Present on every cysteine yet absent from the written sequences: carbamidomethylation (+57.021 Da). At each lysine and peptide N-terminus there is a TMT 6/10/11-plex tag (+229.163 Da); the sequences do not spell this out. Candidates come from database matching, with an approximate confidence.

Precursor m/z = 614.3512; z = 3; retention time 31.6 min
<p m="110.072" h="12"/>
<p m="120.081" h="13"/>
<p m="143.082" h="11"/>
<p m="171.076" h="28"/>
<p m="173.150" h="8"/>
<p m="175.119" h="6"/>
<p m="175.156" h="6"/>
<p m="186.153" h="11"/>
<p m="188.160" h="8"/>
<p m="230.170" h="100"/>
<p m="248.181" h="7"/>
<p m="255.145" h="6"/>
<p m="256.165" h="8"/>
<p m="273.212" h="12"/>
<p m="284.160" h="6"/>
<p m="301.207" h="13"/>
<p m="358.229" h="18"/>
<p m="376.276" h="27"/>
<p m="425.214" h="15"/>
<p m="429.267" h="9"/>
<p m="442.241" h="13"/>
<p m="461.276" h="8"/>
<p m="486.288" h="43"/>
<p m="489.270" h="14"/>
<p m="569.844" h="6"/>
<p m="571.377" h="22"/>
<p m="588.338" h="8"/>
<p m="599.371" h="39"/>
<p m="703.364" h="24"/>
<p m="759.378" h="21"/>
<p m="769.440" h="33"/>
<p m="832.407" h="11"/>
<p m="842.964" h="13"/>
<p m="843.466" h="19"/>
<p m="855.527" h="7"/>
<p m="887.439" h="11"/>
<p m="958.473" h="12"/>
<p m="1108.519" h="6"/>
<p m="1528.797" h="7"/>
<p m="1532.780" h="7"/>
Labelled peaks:
- 376.276: y1 +K
- 569.844: y5++
- 301.207: b1 +A
- 358.229: b2 +G
- 489.270: b3 +M
- 588.338: b4 +V
- 703.364: b5 +D
- 832.407: b6 +E
- 1108.519: b8 +FE
- 273.212: a1
- 461.276: a3
- 120.081: imm F
- 230.170: tag ion
What it could be:
  AGMVDEFEKK (secure)
Molecular formula: C74[13C]12H140N15[15N]3O23S
Monoisotopic mass: 1840.0373 Da
Matched intensity: 40%
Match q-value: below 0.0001
Measured neutral mass: 1840.032 Da

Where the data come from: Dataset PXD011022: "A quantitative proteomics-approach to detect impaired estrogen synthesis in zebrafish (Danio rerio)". Taxonomy: Danio rerio. Recorded for this sample: material: testis; time: 21 days exposure. Protease: trypsin. The peptides were measured on Q Exactive.